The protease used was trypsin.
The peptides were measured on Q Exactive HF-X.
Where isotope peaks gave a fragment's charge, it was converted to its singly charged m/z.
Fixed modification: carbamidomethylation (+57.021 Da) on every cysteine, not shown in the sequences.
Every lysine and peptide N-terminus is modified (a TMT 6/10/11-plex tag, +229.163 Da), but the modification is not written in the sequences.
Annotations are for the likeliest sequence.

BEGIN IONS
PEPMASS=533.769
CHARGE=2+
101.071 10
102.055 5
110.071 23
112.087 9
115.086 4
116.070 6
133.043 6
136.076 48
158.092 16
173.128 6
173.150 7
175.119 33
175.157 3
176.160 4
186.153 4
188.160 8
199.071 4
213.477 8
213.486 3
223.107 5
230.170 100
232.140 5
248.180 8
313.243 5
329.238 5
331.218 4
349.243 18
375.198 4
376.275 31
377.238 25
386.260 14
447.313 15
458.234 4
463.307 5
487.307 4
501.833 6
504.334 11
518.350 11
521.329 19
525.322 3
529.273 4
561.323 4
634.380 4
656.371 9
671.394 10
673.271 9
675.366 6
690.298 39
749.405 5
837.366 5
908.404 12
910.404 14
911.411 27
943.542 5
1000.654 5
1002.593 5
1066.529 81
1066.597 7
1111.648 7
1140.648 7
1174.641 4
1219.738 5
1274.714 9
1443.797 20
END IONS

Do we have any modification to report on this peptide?
No, nothing to report.

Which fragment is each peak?
230.170 (whole tag) | 1066.529 (parent) | 690.298 (y6) | 175.119 (y1) | 377.238 (b1) | 349.243 (a1) | 158.092 (y1-NH3) | 673.271 (y6-NH3) | 112.087 (imm(R-NH3)) | 133.043 (imm(C(cam))) | 675.366 (b4) | 232.140 (y2) | 561.323 (b3)

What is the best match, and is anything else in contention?
FPSNCGR
Reliability: high

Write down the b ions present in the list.
b1, b3 and b4.

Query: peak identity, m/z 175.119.
The peak at m/z 175.119 is assigned to y1, which represents the last residue (R), charge 1+.